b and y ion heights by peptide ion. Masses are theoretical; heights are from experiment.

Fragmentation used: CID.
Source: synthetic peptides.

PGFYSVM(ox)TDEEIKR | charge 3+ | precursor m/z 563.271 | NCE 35
175.119 | 4 y1 / 208.653 | 2 y3^2 / 273.174 | 1 y4^2 / 302.150 | 14 b3 / 303.214 | 8 y2 / 337.695 | 11 y5^2 / 395.209 | 3 y6^2 / 416.298 | 10 y3
445.733 | 11 y7^2 / 465.213 | 10 b4 / 519.250 | 21 y8^2 / 545.341 | 30 y4 / 552.245 | 14 b5 / 568.784 | 1 y9^2 / 612.300 | 41 y10^2 / 651.314 | 13 b6
674.383 | 14 y5 / 693.832 | 61 y11^2 / 757.348 | 3 b13^2 / 767.366 | 65 y12^2 / 789.410 | 10 y6 / 795.877 | 100 y13^2 / 798.349 | 4 b7 / 890.458 | 18 y7
899.397 | 1 b8 / 1014.424 | 6 b9 / 1037.493 | 5 y8 / 1136.562 | 1 y9 / 1143.466 | 1 b10 / 1223.594 | 1 y10 / 1272.509 | 1 b11 / 1385.593 | 1 b12
1386.657 | 1 y11

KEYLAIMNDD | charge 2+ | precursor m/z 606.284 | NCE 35
249.072 | 4 y2 / 258.145 | 3 b2 / 303.168 | 1 b5^2 / 363.115 | 14 y3 / 421.208 | 7 b3 / 425.231 | 1 b7^2 / 482.252 | 1 b8^2 / 494.155 | 74 y4
534.292 | 15 b4 / 539.766 | 9 b9^2 / 605.329 | 1 b5 / 678.276 | 13 y6 / 718.413 | 100 b6 / 791.360 | 6 y7 / 849.454 | 24 b7 / 954.424 | 2 y8
963.497 | 8 b8 / 1078.524 | 1 b9 / 1083.466 | 1 y9

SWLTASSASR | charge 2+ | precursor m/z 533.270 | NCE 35
175.119 | 4 y1 / 254.130 | 1 y5^2 / 262.151 | 7 y2 / 274.119 | 66 b2 / 333.188 | 10 y3 / 340.172 | 1 y7^2 / 387.203 | 37 b3 / 396.714 | 3 y8^2
420.220 | 21 y4 / 488.250 | 23 b4 / 507.252 | 47 y5 / 559.287 | 16 b5 / 578.289 | 34 y6 / 646.320 | 10 b6 / 679.337 | 86 y7 / 733.352 | 5 b7
792.421 | 100 y8 / 804.389 | 6 b8 / 891.421 | 4 b9

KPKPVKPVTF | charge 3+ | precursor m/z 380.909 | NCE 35
166.086 | 100 y1 / 226.155 | 15 b2 / 267.134 | 24 y2 / 275.689 | 1 b5^2 / 296.179 | 1 y5^2 / 339.737 | 3 b6^2 / 345.713 | 1 y6^2 / 354.250 | 16 b3
366.202 | 18 y3 / 388.263 | 1 b7^2 / 394.239 | 10 y7^2 / 437.797 | 22 b8^2 / 451.303 | 1 b4 / 458.287 | 5 y8^2 / 463.255 | 6 y4 / 488.321 | 91 b9^2
506.813 | 77 y9^2 / 550.371 | 3 b5 / 591.350 | 5 y5 / 678.466 | 1 b6 / 690.419 | 1 y6 / 775.519 | 1 b7 / 787.471 | 11 y7

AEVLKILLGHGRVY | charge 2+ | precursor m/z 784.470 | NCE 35
281.150 | 1 y2 / 300.155 | 15 b3 / 384.255 | 1 b7^2 / 401.222 | 1 y7^2 / 413.239 | 10 b4 / 437.251 | 4 y3 / 457.764 | 1 y8^2 / 469.308 | 1 b9^2
494.272 | 22 y4 / 514.306 | 1 y9^2 / 541.334 | 6 b5 / 566.348 | 1 b11^2 / 578.353 | 12 y10^2 / 631.331 | 30 y5 / 634.896 | 18 y11^2 / 644.398 | 57 b12^2
654.419 | 35 b6 / 684.430 | 16 y12^2 / 688.353 | 100 y6 / 693.933 | 71 b13^2 / 748.951 | 3 y13^2 / 767.503 | 27 b7 / 801.437 | 53 y7 / 880.587 | 34 b8
914.521 | 83 y8 / 937.608 | 12 b9 / 1027.605 | 73 y9 / 1074.667 | 18 b10 / 1131.688 | 5 b11 / 1155.700 | 21 y10 / 1268.784 | 5 y11 / 1287.790 | 1 b12
1367.852 | 1 y12 / 1386.858 | 1 b13 / 1496.895 | 1 y13

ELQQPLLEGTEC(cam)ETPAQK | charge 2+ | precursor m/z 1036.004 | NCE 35
346.208 | 1 y3 / 371.193 | 1 b3 / 443.261 | 36 y4 / 499.251 | 7 b4 / 532.240 | 1 y9^2 / 544.309 | 10 y5 / 596.304 | 1 b5 / 673.352 | 5 y6
681.814 | 1 y12^2 / 709.388 | 6 b6 / 738.356 | 1 y13^2 / 786.882 | 15 y14^2 / 822.472 | 18 b7 / 833.382 | 18 y7 / 850.912 | 14 y15^2 / 914.941 | 14 y16^2
951.515 | 30 b8 / 962.425 | 14 y8 / 971.483 | 6 y17^2 / 1008.536 | 5 b9 / 1063.472 | 9 y9 / 1109.584 | 4 b10 / 1120.494 | 81 y10 / 1238.626 | 5 b11
1249.536 | 54 y11 / 1362.621 | 26 y12 / 1398.657 | 2 b12 / 1475.705 | 3 y13 / 1527.700 | 9 b13 / 1572.757 | 100 y14 / 1628.747 | 23 b14 / 1700.816 | 5 y15
1725.800 | 1 b15 / 1796.837 | 2 b16 / 1828.875 | 1 y16 / 1924.896 | 2 b17

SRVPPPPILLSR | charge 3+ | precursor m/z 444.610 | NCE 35
175.119 | 2 y1 / 188.121 | 1 y3^2 / 220.634 | 11 b4^2 / 244.663 | 4 y4^2 / 262.151 | 8 y2 / 269.161 | 31 b5^2 / 301.205 | 1 y5^2 / 317.687 | 100 b6^2
343.209 | 10 b3 / 349.732 | 6 y6^2 / 366.214 | 36 b7^2 / 375.235 | 23 y3 / 398.258 | 5 y7^2 / 422.756 | 24 b8^2 / 440.262 | 1 b4 / 446.784 | 1 y8^2
479.298 | 25 b9^2 / 488.319 | 30 y4 / 495.311 | 7 y9^2 / 535.840 | 12 b10^2 / 537.314 | 5 b5 / 544.845 | 1 y10^2 / 579.356 | 3 b11^2 / 601.403 | 13 y5
634.367 | 2 b6 / 698.456 | 52 y6 / 731.420 | 1 b7 / 795.509 | 5 y7 / 844.504 | 4 b8 / 892.561 | 1 y8 / 957.588 | 1 b9

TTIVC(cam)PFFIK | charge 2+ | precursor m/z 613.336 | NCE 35
203.103 | 8 b2 / 260.197 | 5 y2 / 316.187 | 14 b3 / 326.197 | 1 y5^2 / 406.212 | 5 y6^2 / 407.265 | 5 y3 / 415.255 | 20 b4 / 512.288 | 1 y8^2
554.334 | 2 y4 / 575.286 | 9 b5 / 651.386 | 35 y5 / 672.339 | 1 b6 / 811.417 | 100 y6 / 819.407 | 3 b7 / 910.486 | 88 y7 / 966.475 | 8 b8
1023.570 | 42 y8 / 1079.559 | 7 b9 / 1124.617 | 1 y9